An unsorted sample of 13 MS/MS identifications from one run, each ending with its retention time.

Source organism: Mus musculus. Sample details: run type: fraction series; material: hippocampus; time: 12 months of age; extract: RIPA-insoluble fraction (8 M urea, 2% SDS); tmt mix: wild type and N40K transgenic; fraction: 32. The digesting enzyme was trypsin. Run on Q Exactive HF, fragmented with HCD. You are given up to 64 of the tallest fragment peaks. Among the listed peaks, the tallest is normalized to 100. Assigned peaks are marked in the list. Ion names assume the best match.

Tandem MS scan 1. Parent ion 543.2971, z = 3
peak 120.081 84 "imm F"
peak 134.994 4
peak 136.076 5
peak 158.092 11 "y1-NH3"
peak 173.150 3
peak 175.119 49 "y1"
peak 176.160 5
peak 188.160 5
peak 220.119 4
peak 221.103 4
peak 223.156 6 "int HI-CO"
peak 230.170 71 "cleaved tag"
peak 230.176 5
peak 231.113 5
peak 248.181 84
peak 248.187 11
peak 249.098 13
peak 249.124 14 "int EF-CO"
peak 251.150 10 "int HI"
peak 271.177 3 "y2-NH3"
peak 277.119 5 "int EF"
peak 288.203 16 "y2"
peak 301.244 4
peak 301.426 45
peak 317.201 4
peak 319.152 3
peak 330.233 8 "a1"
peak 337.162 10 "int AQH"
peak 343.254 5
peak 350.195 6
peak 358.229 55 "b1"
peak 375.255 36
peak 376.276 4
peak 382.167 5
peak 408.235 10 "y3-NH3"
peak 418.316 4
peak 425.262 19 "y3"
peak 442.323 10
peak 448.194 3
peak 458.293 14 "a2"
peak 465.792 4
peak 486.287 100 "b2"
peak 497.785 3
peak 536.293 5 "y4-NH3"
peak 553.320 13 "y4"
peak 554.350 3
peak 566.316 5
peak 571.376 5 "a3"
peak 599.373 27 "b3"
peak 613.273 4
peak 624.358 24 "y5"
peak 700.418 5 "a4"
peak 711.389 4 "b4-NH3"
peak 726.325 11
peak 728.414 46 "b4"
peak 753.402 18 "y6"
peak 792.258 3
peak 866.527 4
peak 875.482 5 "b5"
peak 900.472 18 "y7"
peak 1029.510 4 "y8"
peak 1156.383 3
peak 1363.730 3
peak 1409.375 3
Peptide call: [TMT6plex]-QQLEFEAQHIR, probability 99%
Eluted at 38.5 min

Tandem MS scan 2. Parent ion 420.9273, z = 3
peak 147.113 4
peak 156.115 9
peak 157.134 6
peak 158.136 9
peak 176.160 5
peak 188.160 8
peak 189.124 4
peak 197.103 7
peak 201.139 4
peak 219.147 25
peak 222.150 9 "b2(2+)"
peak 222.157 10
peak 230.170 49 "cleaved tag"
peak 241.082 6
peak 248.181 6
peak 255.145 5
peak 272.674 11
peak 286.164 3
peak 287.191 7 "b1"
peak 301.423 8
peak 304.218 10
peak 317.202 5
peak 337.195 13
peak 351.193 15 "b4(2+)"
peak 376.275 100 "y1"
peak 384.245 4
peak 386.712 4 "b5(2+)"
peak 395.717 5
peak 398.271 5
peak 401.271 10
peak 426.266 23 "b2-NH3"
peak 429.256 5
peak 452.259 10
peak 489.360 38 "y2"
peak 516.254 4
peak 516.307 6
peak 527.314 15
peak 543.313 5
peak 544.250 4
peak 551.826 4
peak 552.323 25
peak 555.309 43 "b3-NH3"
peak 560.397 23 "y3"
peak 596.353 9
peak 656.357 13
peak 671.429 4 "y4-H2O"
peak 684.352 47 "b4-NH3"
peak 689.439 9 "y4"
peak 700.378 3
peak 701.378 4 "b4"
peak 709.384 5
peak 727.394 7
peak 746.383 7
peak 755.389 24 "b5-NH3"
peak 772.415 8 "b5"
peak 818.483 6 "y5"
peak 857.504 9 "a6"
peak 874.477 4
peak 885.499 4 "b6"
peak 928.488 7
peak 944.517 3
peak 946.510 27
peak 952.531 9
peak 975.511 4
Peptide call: [TMT6plex]-GREEAIK[TMT6plex], probability 99%
Eluted at 20.1 min

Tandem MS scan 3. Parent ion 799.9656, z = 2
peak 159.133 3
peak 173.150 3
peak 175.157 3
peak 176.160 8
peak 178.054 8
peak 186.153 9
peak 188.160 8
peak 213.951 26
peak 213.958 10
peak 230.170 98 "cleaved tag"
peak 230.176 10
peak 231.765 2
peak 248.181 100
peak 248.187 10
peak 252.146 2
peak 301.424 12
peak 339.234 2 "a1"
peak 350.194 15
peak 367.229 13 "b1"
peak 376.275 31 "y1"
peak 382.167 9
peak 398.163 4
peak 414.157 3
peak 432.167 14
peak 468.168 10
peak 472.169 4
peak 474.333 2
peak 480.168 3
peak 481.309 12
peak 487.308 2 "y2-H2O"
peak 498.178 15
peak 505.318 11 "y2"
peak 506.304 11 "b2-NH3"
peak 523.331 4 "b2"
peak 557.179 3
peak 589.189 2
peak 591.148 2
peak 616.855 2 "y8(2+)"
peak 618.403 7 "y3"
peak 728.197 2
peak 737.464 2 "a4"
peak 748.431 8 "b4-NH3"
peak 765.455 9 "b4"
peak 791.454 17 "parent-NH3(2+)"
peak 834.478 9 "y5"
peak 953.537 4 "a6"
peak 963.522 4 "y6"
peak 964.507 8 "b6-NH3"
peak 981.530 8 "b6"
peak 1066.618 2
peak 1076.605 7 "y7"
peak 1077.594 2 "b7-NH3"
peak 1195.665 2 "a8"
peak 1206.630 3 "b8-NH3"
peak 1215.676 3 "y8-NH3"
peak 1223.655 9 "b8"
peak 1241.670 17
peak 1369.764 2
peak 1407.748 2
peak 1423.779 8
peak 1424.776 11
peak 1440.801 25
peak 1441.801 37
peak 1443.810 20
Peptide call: [TMT6plex]-HRIESELEK[TMT6plex], probability 99%
Eluted at 26.2 min

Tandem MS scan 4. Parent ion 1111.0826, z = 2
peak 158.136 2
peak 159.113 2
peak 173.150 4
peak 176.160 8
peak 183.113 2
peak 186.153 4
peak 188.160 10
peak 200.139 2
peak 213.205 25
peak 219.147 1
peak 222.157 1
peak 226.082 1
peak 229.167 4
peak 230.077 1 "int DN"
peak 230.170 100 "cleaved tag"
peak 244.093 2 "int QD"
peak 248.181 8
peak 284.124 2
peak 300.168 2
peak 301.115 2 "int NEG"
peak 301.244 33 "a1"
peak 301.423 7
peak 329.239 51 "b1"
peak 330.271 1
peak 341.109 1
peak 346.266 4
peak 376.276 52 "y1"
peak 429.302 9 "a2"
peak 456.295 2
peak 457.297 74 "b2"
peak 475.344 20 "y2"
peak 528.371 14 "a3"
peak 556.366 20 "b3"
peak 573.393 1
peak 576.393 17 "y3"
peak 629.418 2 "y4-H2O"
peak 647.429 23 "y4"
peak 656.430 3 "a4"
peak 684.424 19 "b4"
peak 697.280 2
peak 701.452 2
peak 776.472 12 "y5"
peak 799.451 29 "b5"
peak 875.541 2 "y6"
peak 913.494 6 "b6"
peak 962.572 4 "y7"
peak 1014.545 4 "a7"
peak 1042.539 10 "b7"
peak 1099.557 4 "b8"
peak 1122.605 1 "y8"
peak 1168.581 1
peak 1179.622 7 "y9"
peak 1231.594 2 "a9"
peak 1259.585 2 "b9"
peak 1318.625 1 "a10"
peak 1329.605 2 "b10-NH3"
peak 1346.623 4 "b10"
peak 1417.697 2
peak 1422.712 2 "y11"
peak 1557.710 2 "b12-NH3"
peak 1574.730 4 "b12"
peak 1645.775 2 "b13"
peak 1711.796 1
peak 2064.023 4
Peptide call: [TMT6plex]-VQVQDNEGC[Carbamidomethyl]SVEATVK[TMT6plex], probability 99%
Eluted at 43.2 min

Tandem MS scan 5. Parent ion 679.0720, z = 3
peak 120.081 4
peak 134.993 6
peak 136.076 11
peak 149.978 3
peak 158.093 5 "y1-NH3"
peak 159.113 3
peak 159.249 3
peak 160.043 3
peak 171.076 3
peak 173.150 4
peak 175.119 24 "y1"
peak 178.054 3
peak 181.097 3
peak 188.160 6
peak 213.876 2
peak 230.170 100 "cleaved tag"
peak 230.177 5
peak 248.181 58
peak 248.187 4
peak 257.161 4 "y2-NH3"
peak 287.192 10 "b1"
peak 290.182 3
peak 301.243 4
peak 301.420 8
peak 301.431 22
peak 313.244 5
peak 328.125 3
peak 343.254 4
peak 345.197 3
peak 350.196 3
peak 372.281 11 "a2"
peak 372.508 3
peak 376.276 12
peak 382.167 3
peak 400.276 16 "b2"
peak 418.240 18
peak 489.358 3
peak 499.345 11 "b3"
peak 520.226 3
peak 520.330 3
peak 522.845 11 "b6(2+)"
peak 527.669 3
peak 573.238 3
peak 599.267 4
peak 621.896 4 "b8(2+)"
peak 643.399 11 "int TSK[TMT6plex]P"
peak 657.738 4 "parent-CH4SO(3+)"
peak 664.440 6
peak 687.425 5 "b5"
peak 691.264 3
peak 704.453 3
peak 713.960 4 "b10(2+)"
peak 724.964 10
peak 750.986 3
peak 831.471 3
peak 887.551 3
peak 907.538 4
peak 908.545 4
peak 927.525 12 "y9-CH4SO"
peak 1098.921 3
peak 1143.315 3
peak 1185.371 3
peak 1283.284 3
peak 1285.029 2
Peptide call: [TMT6plex]-GLVTSK[TMT6plex]PTLATM[Oxidation]SVR, probability 99%
Eluted at 47.3 min

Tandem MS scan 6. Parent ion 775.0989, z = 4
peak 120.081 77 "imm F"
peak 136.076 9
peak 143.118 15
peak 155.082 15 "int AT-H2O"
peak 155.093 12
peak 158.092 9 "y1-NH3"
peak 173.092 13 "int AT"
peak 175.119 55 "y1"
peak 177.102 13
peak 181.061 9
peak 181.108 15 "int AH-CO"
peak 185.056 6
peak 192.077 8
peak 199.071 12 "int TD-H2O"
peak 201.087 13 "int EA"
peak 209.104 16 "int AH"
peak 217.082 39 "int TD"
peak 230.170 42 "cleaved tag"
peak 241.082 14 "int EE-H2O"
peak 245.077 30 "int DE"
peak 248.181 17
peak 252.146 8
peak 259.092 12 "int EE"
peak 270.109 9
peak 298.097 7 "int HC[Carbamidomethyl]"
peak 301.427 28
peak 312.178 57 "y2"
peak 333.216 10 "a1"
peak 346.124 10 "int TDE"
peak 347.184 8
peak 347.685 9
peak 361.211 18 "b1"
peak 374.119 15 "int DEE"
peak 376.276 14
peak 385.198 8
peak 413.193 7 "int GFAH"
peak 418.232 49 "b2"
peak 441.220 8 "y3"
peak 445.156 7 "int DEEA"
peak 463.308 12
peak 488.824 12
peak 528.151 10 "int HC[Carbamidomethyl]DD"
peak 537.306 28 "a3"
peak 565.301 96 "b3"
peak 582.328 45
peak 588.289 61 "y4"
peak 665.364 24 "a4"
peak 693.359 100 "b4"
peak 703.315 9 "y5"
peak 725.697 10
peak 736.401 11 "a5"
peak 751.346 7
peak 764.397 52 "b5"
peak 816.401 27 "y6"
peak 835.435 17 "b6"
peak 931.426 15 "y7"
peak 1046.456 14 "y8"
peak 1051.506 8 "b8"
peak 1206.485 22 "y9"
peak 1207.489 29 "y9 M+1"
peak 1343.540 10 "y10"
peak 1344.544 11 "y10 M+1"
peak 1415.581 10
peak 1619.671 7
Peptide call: [TMT6plex]-MGFQAATDEEAVGFAHC[Carbamidomethyl]DDLDFEHR, probability 99%
Eluted at 76.7 min

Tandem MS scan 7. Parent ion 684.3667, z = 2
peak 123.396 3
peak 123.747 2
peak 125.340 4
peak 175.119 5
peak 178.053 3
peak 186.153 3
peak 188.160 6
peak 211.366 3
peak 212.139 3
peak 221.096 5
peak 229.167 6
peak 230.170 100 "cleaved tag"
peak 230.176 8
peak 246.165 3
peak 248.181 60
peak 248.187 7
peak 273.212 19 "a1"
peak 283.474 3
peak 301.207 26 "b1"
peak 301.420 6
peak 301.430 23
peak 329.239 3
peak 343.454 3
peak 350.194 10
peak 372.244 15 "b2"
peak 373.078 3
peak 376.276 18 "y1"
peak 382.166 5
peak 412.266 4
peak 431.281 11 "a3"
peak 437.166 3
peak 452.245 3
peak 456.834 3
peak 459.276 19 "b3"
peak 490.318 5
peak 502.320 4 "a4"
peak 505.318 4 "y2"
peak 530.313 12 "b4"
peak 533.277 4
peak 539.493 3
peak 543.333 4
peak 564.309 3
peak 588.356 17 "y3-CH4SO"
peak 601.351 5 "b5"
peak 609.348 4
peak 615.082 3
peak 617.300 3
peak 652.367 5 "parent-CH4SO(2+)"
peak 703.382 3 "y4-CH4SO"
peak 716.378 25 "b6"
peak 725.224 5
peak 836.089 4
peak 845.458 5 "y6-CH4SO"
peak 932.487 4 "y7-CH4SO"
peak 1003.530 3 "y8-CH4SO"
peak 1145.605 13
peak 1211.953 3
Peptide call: [TMT6plex]-AASAADM[Oxidation]EK[TMT6plex], probability 99%
Eluted at 27.1 min

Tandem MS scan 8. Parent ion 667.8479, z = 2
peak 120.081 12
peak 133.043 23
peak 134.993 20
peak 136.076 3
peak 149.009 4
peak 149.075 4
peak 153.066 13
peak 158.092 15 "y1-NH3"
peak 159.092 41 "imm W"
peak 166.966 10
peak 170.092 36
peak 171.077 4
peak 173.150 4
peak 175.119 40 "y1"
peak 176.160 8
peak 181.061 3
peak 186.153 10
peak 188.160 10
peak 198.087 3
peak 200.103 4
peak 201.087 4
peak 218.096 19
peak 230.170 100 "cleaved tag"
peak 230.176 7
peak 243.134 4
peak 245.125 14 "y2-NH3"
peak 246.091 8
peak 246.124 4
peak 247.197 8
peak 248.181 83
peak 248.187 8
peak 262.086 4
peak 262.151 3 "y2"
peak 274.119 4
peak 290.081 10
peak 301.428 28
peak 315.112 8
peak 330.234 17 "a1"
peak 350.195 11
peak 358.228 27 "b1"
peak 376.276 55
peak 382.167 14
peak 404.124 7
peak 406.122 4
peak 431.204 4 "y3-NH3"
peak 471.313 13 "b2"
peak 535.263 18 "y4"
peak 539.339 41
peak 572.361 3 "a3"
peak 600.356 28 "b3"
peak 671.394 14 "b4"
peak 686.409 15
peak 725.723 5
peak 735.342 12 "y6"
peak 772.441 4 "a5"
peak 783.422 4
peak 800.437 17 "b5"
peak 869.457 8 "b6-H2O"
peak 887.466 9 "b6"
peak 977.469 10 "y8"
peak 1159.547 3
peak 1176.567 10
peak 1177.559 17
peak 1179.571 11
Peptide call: [TMT6plex]-QLEAESWSR, probability 99%
Eluted at 34.8 min

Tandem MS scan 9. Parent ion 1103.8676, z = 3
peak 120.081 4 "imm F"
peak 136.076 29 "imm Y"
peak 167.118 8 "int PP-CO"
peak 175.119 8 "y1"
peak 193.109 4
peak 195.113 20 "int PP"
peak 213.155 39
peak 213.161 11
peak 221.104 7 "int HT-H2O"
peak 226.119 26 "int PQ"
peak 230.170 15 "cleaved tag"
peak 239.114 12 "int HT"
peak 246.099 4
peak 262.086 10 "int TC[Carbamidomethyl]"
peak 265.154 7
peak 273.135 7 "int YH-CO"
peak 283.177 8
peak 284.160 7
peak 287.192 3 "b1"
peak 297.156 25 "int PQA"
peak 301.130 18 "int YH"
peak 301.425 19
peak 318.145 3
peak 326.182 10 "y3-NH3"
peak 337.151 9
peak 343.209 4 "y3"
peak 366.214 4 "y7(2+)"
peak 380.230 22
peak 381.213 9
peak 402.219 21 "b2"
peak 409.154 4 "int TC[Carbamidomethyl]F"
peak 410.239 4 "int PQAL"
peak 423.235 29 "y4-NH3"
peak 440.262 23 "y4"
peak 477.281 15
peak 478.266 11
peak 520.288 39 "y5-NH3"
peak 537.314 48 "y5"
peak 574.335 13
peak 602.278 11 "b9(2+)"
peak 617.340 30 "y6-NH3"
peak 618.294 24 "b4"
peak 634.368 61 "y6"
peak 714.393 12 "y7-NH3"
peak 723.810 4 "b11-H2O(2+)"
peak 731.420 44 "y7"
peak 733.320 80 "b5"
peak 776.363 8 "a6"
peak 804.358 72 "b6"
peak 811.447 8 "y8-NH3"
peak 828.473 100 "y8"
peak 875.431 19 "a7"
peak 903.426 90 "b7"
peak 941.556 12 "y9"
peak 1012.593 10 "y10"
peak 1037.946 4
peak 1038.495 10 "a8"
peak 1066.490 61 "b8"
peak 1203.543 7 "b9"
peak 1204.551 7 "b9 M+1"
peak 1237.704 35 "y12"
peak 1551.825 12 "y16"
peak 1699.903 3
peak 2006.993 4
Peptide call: [TMT6plex]-GDTDDAVYHTC[Carbamidomethyl]FFGGAEPQALPPPPPPAR, probability 99%
Eluted at 77.0 min

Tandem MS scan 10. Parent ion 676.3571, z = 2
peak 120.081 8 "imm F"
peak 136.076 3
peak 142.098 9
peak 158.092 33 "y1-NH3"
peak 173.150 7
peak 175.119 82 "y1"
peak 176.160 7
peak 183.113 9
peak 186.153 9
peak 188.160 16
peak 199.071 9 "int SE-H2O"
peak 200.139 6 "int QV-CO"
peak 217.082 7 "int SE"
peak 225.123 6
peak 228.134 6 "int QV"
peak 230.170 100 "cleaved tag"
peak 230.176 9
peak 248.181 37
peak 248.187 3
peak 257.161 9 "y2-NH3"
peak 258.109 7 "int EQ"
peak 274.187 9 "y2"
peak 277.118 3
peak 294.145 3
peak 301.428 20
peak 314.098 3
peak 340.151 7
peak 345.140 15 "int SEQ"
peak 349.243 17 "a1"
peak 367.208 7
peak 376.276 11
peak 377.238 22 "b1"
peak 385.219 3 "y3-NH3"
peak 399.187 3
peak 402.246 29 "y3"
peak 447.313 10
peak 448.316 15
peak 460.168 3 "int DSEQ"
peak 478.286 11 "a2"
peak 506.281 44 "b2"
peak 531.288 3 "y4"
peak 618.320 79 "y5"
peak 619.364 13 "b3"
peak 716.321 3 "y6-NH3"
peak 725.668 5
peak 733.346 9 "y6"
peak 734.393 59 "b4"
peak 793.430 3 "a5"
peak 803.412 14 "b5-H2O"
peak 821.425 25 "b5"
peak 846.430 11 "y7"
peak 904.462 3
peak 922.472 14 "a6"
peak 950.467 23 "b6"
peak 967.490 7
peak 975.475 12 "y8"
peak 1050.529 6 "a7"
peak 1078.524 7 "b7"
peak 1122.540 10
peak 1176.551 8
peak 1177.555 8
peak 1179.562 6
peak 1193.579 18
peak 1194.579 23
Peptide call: [TMT6plex]-FELDSEQVR, probability 99%
Eluted at 43.8 min

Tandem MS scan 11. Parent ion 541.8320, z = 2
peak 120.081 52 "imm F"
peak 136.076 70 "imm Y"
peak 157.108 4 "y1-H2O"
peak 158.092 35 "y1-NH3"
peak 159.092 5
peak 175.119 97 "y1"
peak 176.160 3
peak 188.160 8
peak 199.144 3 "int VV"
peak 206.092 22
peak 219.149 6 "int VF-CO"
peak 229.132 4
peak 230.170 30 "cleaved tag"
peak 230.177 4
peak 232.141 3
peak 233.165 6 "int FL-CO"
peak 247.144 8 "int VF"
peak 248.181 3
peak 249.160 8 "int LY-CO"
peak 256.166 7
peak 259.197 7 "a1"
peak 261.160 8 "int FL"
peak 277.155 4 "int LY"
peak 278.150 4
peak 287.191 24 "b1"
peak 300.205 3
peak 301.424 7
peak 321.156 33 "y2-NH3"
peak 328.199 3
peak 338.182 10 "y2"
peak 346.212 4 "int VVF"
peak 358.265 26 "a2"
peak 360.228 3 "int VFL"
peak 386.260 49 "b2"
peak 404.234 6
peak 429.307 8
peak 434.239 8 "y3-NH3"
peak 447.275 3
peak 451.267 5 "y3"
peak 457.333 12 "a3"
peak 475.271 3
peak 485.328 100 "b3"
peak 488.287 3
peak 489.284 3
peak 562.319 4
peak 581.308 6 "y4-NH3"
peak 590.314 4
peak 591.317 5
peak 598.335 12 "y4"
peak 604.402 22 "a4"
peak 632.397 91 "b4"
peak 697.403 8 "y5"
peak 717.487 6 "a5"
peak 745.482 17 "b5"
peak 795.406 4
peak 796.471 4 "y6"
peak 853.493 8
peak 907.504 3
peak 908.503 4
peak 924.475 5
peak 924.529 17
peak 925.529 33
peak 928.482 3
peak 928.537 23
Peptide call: [TMT6plex]-GVVFLYR, probability 99%
Eluted at 57.2 min

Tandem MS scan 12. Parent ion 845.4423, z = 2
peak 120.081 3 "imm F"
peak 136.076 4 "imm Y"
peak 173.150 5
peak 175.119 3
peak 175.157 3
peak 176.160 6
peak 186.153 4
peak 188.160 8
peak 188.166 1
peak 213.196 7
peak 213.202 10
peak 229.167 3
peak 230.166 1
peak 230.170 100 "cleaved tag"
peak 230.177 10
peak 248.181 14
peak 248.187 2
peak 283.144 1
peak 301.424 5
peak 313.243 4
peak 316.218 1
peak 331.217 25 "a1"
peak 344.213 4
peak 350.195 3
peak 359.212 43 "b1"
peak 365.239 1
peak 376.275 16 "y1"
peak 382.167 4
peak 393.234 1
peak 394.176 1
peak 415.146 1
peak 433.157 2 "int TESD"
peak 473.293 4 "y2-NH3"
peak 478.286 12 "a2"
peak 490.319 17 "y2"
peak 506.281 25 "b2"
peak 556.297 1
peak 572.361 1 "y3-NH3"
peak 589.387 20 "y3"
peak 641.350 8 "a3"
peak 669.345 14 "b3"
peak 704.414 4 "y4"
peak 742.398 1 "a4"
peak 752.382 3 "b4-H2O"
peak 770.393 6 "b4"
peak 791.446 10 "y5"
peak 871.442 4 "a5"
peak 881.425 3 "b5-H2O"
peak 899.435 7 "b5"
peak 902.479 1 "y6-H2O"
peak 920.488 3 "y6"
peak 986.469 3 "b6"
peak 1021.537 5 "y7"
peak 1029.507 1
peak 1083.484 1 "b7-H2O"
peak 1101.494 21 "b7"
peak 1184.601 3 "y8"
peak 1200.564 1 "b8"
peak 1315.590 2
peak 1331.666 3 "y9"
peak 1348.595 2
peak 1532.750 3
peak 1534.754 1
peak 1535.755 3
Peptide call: [TMT6plex]-EFYTESDVNK[TMT6plex], probability 99%
Eluted at 41.3 min

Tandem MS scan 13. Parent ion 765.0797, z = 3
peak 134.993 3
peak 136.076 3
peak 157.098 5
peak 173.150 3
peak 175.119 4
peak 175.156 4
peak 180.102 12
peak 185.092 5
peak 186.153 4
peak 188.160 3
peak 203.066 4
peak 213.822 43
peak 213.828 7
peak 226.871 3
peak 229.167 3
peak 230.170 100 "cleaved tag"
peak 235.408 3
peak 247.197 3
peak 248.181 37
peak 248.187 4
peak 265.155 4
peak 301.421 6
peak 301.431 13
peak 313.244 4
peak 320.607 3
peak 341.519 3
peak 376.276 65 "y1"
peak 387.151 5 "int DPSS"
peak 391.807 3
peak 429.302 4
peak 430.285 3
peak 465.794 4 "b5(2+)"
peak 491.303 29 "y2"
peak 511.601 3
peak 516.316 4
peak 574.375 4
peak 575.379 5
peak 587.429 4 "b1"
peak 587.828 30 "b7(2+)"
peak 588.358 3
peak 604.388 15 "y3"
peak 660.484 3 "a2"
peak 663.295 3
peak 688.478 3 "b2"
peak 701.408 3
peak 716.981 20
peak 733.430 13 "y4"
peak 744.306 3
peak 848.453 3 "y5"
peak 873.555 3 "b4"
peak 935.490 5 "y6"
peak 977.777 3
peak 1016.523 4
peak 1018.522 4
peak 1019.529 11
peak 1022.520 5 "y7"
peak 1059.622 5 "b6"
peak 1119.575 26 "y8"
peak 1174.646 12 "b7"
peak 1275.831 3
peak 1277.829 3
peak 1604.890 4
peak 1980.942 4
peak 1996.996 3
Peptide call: [TMT6plex]-K[TMT6plex]TGQGEDPSSDELDK[TMT6plex], probability 99%
Eluted at 30.5 min